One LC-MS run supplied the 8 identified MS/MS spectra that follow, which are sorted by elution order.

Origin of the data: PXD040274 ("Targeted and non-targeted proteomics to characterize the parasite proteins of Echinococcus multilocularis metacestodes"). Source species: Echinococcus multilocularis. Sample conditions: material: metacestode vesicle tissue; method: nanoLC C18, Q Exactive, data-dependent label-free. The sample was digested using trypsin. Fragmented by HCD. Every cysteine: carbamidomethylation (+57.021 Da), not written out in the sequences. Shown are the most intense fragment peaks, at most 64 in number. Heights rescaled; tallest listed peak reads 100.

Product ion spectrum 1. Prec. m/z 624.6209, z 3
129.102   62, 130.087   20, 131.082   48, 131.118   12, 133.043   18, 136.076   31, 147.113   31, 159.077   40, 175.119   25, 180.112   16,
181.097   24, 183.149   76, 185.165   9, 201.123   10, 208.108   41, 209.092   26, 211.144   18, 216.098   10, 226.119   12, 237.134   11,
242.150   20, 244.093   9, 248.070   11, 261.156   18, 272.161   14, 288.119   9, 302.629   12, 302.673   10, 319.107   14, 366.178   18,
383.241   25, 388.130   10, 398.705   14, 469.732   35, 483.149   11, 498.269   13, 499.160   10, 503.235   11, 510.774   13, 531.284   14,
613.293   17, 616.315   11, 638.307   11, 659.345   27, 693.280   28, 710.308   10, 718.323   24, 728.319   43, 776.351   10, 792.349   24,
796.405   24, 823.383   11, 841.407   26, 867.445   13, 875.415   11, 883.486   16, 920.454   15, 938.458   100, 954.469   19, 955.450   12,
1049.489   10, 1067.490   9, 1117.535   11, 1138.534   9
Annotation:
m/z 147.11: y1 +K
m/z 383.24: y3 +HV
m/z 498.27: y4 +D
m/z 613.29: y5 +D
m/z 728.32: y6 +D
m/z 841.41: y7 +L
m/z 938.46: y8 +P
m/z 469.73: y8^2+
m/z 1067.49: y9 +E
m/z 1138.53: y10 +A
m/z 159.08: b2 +SA
m/z 272.16: b3 +L
m/z 129.10: y1-H2O
m/z 130.09: y1-NH3
m/z 710.31: y6-H2O
m/z 920.45: y8-H2O
m/z 1049.49: y9-H2O
m/z 131.08: a2
m/z 288.12: internal SAE
m/z 319.11: internal CSA
m/z 483.15: internal DDDH
m/z 693.28: internal PLDDDH
m/z 133.04: immonium C(cam)
Candidate sequences: {"SALQSCSAEPLDDDHVK": "secure"}
Protein match: Immunogenic protein (EmuJ_000492700, A0A068Y653) | Neutral mass: 1870.841 Da | Residues whose order the peaks leave open: S1-A2, Q4-S7, H15-V16
Probable second peptide in the scan: DLHHICVLNK [z=2] - y2 261.16, b3 366.18, b4 503.24, b6 776.35, b7 875.42, y7 883.49

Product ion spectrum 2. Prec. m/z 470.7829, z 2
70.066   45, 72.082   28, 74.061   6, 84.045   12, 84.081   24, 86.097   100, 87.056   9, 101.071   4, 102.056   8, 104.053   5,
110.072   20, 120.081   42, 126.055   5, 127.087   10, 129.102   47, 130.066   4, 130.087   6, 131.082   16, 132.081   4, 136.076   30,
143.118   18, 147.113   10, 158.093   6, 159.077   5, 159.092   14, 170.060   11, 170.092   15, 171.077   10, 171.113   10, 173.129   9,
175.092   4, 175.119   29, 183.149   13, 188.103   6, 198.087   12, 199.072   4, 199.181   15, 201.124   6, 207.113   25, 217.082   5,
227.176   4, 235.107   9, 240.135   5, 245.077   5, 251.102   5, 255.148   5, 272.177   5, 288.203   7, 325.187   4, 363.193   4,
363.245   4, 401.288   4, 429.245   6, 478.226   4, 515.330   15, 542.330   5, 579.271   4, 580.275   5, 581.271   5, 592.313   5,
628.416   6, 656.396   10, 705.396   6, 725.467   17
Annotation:
m/z 175.12: y1 +R
m/z 288.20: y2 +I
m/z 401.29: y3 +I
m/z 515.33: y4 +N
m/z 628.42: y5 +I
m/z 725.47: y6 +P
m/z 158.09: y1-NH3
m/z 198.09: b2-H2O
m/z 199.07: b2-NH3
m/z 101.07: a1
m/z 188.10: a2
m/z 325.19: internal PIN
m/z 70.07: immonium P
m/z 84.05: immonium Q-NH3
m/z 86.10: immonium L/I
m/z 87.06: immonium N
Candidate sequences: {"QSPINIIR": "secure"}
Protein match: Carbonic anhydrase (EmuJ_000535400, A0A068Y7B2) | Neutral mass: 939.551 Da | Residues whose order the peaks leave open: Q1-S2

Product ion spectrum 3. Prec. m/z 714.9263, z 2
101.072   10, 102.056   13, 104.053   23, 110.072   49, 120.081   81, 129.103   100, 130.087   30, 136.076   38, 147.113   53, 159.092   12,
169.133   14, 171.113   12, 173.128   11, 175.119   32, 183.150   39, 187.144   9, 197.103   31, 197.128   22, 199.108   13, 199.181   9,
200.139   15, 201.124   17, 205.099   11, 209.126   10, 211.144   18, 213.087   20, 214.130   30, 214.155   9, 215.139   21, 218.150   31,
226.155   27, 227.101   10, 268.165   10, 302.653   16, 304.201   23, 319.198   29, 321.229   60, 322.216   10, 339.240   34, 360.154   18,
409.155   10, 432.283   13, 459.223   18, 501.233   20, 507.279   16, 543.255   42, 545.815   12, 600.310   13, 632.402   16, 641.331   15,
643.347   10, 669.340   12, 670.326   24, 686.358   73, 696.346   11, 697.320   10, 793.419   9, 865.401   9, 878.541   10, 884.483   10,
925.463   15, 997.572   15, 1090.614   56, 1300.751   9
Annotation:
m/z 147.11: y1 +K
m/z 218.15: y2 +A
m/z 319.20: y3 +T
m/z 432.28: y4 +L
m/z 632.40: y6 +SI
m/z 878.54: y8 +FV
m/z 1090.61: y10 +PD
m/z 545.82: y10^2+
m/z 1300.75: y12 +PL
m/z 226.16: b2 +KP
m/z 339.24: b3 +L
m/z 884.48: b8
m/z 997.57: b9 +I
m/z 129.10: y1-H2O
m/z 130.09: y1-NH3
m/z 200.14: y2-H2O
m/z 201.12: y2-NH3
m/z 209.13: b2-NH3
m/z 321.23: b3-H2O
m/z 322.22: b3-NH3
m/z 360.15: internal PDF
m/z 459.22: internal PDFV
m/z 120.08: immonium F
Candidate sequences: {"KPLPDFVSILTAK": "secure"}
Protein match: 40S ribosomal protein S3 (EmuJ_001167300, A0A068XTZ1) | Neutral mass: 1427.838 Da | Residues whose order the peaks leave open: P4-D5, F6-V7

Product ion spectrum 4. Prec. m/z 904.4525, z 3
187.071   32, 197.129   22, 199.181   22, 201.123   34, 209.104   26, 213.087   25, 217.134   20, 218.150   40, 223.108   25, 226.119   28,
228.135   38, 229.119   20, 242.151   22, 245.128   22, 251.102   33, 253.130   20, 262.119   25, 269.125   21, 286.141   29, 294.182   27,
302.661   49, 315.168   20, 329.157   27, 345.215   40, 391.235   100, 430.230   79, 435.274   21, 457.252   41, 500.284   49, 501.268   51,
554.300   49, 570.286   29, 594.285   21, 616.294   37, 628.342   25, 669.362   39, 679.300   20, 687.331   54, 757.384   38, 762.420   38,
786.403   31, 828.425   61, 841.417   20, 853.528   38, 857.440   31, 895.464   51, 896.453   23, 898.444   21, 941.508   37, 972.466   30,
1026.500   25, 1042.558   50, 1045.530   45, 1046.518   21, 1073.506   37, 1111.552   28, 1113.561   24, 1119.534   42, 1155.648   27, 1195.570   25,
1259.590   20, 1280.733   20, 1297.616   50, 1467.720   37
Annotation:
m/z 218.15: y2 +AK
m/z 430.23: y4 +PD
m/z 501.27: y5 +A
m/z 616.29: y6 +D
m/z 687.33: y7 +A
m/z 786.40: y8 +V
m/z 857.44: y9 +A
m/z 972.47: y10 +D
m/z 1119.53: y11 +F
m/z 895.46: y18^2+
m/z 251.10: b2 +SY
m/z 201.12: y2-NH3
m/z 315.17: y3-H2O
m/z 223.11: a2
m/z 898.44: prec-H2O^3+
m/z 242.15: internal AVA
m/z 286.14: internal DAV
m/z 570.29: internal PSKADA
Candidate sequences: {"SYIEGFQPSKADAVVFDAVADAPDAK": "probable"}
Protein match: Elongation factor 1 beta (EmuJ_000954000, A0A068YBB9) | Neutral mass: 2710.336 Da | Residues whose order the peaks leave open: S1-Y2, I3-P8, S9-V15, P23-D24, A25-K26

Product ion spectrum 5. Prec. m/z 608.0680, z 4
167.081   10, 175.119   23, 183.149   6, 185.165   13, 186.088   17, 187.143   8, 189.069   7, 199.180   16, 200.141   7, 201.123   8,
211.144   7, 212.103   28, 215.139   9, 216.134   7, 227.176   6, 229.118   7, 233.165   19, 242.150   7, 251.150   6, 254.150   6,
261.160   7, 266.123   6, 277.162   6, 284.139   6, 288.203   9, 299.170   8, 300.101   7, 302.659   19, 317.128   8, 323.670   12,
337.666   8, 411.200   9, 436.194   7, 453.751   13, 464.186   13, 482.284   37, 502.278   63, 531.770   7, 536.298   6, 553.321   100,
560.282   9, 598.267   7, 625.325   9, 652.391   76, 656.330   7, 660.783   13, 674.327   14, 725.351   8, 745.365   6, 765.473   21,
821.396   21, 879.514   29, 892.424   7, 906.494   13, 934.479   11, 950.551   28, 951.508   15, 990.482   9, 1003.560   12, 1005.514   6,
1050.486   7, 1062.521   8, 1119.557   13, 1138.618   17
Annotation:
m/z 175.12: y1 +R
m/z 288.20: y2 +L
m/z 482.28: y4 +GH
m/z 553.32: y5 +A
m/z 277.16: y5^2+
m/z 652.39: y6 +V
m/z 765.47: y7 +L
m/z 879.51: y8 +N
m/z 950.55: y9 +A
m/z 1138.62: y11 +GM
m/z 1050.49: b10
m/z 536.30: y5-NH3
m/z 625.33: y12-NH3^2+
m/z 212.10: b3-H2O
m/z 1062.52: b21-H2O^2+
m/z 1119.56: b22-NH3^2+
m/z 183.15: internal PL-CO
m/z 186.09: internal QG
m/z 189.07: internal GM
m/z 211.14: internal PL
m/z 233.17: internal LF-CO
m/z 242.15: internal IQ
m/z 251.15: internal HL
m/z 261.16: internal LF
m/z 266.12: internal AGH
m/z 299.17: internal IQG
m/z 317.13: internal QGM
m/z 464.19: internal PNDH
m/z 674.33: internal PNDHPL
Candidate sequences: {"ASAPNDHPLFIQGMANLVAGHLR": "probable"}
Protein match: Ferrochelatase (EmuJ_000129100, A0A087VZ64) | Neutral mass: 2428.243 Da | Residues whose order the peaks leave open: A1-F10, I11-Q12, G13-M14, G20-H21

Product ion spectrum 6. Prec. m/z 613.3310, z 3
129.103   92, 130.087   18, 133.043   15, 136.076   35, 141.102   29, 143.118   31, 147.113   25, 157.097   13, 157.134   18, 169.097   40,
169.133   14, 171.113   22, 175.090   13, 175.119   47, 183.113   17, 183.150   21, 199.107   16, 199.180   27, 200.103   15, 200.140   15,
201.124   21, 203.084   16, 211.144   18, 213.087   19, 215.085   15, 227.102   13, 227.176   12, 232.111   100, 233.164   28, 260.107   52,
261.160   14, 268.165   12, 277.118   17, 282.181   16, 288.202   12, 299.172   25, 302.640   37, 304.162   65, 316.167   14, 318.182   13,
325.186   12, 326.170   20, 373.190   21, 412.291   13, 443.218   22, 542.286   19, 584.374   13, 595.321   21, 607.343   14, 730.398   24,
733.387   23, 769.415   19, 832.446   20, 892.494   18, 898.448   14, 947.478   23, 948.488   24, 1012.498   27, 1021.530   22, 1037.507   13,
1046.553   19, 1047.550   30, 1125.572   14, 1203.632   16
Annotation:
m/z 175.12: y1 +R
m/z 443.22: y3 +MH
m/z 542.29: y4 +V
m/z 769.42: y6 +NL
m/z 898.45: y7 +E
m/z 1012.50: y8 +N
m/z 1125.57: y9 +L
m/z 171.11: b2 +VA
m/z 299.17: b3 +Q
m/z 832.45: b15^2+
m/z 143.12: a2
Candidate sequences: {"VAQVMALLNENLVMHR": "secure"}
Protein match: Gelsolin (EmuJ_000882300, A0A068Y9I0) | Neutral mass: 1836.971 Da | Residues whose order the peaks leave open: V1-A2, V4-L7, N11-L12, M14-H15
Probable second peptide in the scan: CVLLFGVVDVSVKDER [z=3] - b2 260.11, y2 304.16, b3 373.19, y6 733.39, y8 947.48, y9 1046.55

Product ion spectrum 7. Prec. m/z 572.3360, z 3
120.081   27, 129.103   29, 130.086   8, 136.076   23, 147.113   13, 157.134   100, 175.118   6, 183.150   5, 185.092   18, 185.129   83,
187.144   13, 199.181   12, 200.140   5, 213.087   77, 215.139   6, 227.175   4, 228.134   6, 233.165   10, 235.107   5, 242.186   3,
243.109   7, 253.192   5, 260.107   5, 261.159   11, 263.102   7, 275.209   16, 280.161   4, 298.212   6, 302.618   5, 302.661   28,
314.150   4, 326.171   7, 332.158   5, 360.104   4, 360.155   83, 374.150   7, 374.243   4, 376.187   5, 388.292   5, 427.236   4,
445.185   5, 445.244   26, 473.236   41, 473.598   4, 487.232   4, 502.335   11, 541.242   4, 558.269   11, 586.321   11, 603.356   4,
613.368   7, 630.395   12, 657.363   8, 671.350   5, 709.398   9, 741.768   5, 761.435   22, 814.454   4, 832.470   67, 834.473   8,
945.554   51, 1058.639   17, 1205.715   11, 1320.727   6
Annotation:
m/z 147.11: y1 +K
m/z 275.21: y2 +K
m/z 388.29: y3 +I
m/z 502.34: y4 +N
m/z 630.40: y5 +Q
m/z 761.44: y6 +M
m/z 832.47: y7 +A
m/z 945.55: y8 +I
m/z 1058.64: y9 +L
m/z 1205.72: y10 +F
m/z 603.36: y10^2+
m/z 1320.73: y11 +D
m/z 709.40: y12^2+ +P
m/z 185.13: b2 +AL
m/z 298.21: b3 +I
m/z 657.36: b6 +PDF
m/z 129.10: y1-H2O
m/z 130.09: y1-NH3
m/z 613.37: y5-NH3
m/z 157.13: a2
m/z 185.09: internal PD-CO
m/z 199.18: internal LI-CO
m/z 200.14: internal NI-CO
m/z 213.09: internal PD
m/z 227.18: internal LI
m/z 228.13: internal NI
m/z 233.17: internal FL-CO
m/z 235.11: internal DF-CO
m/z 242.19: internal IK
m/z 243.11: internal QN
m/z 260.11: internal MQ
m/z 261.16: internal FL
m/z 263.10: internal DF
m/z 326.17: internal IPD
m/z 360.16: internal PDF
m/z 374.15: internal MQN
m/z 374.24: internal FLI
m/z 376.19: internal DFL
m/z 445.19: internal AMQN
m/z 473.24: internal IPDF
m/z 487.23: internal MQNI
m/z 586.32: internal PDFLI
m/z 120.08: immonium F
Candidate sequences: {"ALIPDFLIAMQNIKK": "secure"}
Protein match: carnosine N-methyltransferase (EmuJ_001133300, A0A068YJY9) | Neutral mass: 1713.986 Da | Residues whose order the peaks leave open: A1-L2

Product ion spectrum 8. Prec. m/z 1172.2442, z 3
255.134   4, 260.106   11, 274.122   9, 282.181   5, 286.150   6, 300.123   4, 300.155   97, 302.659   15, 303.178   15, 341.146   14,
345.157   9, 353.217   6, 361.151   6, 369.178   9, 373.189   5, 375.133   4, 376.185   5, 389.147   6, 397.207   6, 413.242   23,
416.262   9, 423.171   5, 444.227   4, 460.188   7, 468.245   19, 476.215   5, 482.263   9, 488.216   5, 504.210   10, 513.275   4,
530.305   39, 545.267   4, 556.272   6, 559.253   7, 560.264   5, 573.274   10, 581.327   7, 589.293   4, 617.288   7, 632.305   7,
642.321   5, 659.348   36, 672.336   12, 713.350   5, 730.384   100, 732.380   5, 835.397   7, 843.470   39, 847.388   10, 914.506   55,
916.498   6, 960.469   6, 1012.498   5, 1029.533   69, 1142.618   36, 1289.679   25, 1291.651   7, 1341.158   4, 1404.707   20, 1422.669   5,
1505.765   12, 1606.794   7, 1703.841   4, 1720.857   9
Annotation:
m/z 303.18: y2 +QR
m/z 416.26: y3 +L
m/z 530.31: y4 +N
m/z 659.35: y5 +E
m/z 730.38: y6 +A
m/z 843.47: y7 +I
m/z 914.51: y8 +A
m/z 1029.53: y9 +D
m/z 1142.62: y10 +L
m/z 1289.68: y11 +F
m/z 1404.71: y12 +D
m/z 1505.77: y13 +T
m/z 1606.79: y14 +T
m/z 1720.86: y15 +N
m/z 300.16: b3 +DLA
m/z 413.24: b4 +L
m/z 573.27: b5 +C
m/z 672.34: b6 +V
m/z 835.40: b7 +Y
m/z 286.15: y2-NH3
m/z 513.28: y4-NH3
m/z 642.32: y5-NH3
m/z 1012.50: y9-NH3
m/z 1703.84: y15-NH3
m/z 260.11: internal CV
m/z 274.12: internal LC
m/z 341.15: internal PDQ
m/z 345.16: internal ALC
m/z 373.19: internal LCV
m/z 376.19: internal DFL
m/z 423.17: internal CVY
m/z 444.23: internal ALCV
m/z 504.21: internal PDQY
Candidate sequences: {"DLALCVYGSAKPDQYLNTTDFLDAIAENLQR": "secure"}
Protein match: Isocitrate dehydrogenase [NADP] (EmuJ_001068500, A0A068YDW6) | Neutral mass: 3513.711 Da | Residues whose order the peaks leave open: D1-A3, G8-L16, Q30-R31